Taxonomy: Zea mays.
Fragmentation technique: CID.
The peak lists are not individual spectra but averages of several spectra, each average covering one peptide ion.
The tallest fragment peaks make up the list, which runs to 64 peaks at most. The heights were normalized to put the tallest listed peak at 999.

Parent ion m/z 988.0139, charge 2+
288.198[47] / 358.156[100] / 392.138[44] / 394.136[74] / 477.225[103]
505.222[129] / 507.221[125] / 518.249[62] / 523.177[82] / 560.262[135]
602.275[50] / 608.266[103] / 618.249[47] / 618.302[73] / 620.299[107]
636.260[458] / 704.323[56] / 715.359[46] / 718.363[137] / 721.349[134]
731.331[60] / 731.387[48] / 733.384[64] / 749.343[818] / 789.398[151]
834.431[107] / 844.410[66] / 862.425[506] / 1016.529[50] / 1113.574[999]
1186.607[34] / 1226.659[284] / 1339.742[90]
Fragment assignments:
m/z 288.198: y(2) +IR
m/z 518.249: y(4) +DD
m/z 718.363: y(6) +SI
m/z 789.398: y(7) +A
m/z 1016.529: y(9) +NL
m/z 1113.574: y(10) +P
m/z 1226.659: y(11) +L
m/z 1339.742: y(12) +I
m/z 358.156: b(3) +LED
m/z 505.222: b(4) +F
m/z 636.260: b(5) +M
m/z 749.343: b(6) +I
m/z 862.425: b(7) +L
m/z 1186.607: b(10) +PNL
m/z 618.249: b(5)-H2O
m/z 731.331: b(6)-H2O
m/z 844.410: b(7)-H2O
m/z 477.225: a(4)
m/z 608.266: a(5)
m/z 721.349: a(6)
m/z 834.431: a(7)
m/z 392.138: internal-EDF
m/z 394.136: internal-DFM
m/z 507.221: internal-DFMI
m/z 523.177: internal-EDFM
Match: LEDFMILPNLASIDDIR
Estimated probability: 99%
Formula: C88H143N21O28S
Bonds covered: 10 of 16